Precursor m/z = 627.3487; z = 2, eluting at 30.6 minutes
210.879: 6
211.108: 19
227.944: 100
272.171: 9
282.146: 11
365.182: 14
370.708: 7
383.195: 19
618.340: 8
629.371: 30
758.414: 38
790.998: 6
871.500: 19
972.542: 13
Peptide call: IN[-17.0265]ATLETKQPR
Match confidence: medium, 75%
Peaks accounted for: y6 758.414; y5 629.371; b2 211.108; b4 383.195; y7 871.500; b4-18 365.182; y8 972.542; b3 282.146; y2 272.171; precursor-18(2+) 618.340; y6-18(2+) 370.708

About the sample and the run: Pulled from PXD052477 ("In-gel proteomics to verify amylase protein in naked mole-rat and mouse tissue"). The study covers Mus musculus and Heterocephalus glaber. The sample: extract: in-gel tryptic digest. Protease used: trypsin. How were the spectra acquired? On Orbitrap Exploris 480, using HCD.